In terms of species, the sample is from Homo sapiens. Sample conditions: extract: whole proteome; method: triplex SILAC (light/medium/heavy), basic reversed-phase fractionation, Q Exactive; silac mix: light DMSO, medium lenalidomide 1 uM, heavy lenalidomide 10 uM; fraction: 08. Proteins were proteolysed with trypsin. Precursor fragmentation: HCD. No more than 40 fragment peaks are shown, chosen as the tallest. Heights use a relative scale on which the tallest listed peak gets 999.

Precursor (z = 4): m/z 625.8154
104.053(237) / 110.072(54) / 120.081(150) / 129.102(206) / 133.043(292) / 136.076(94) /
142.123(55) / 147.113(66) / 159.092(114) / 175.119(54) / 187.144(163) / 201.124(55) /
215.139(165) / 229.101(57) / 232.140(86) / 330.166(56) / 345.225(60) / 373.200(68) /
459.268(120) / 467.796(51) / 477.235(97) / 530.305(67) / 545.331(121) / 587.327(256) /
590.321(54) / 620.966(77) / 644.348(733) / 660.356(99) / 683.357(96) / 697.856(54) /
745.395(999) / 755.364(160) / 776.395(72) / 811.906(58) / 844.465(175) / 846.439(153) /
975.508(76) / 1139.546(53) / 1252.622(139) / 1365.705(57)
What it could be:
- ITDFIKFDTGNLC(cam)MVTGGANLGR (confidence 0.99)
Modified residues: carbamidomethylation on C13 | Elemental formula: C108H174N30O34S2 | Theoretical neutral mass: 2499.2250 Da | Explained intensity: 73% | Bonds covered: 16 of 22 | Protein match: Small ribosomal subunit protein eS4, X isoform (RPS4X, P62701) | Residues: 169-191 | Species: Homo sapiens | Precursor neutral mass: 2499.232 Da | Order not fixed by the main ion series: I1-T2, K6-N11
Fragment assignments:
104.053(237) [Imm-M] / 110.072(54) [unknown] / 120.081(150) [Imm-F] / 129.102(206) [unknown] / 133.043(292) [Imm-C(cam)] / 136.076(94) [unknown] /
142.123(55) [unknown] / 147.113(66) [unknown] / 159.092(114) [unknown] / 175.119(54) [y1+] / 187.144(163) [a2+] / 201.124(55) [int VT] /
215.139(165) [b2+] / 229.101(57) [unknown] / 232.140(86) [y2+] / 330.166(56) [b3+] / 345.225(60) [y3+] / 373.200(68) [y8++] /
459.268(120) [y4+] / 467.796(51) [unknown] / 477.235(97) [b4+] / 530.305(67) [y5+] / 545.331(121) [unknown] / 587.327(256) [y6+] /
590.321(54) [b5+] / 620.966(77) [unknown] / 644.348(733) [y7+] / 660.356(99) [unknown] / 683.357(96) [b12++] / 697.856(54) [unknown] /
745.395(999) [y8+] / 755.364(160) [unknown] / 776.395(72) [unknown] / 811.906(58) [unknown] / 844.465(175) [y9+] / 846.439(153) [unknown] /
975.508(76) [y10+] / 1139.546(53) [unknown] / 1252.622(139) [b11+] / 1365.705(57) [b12+]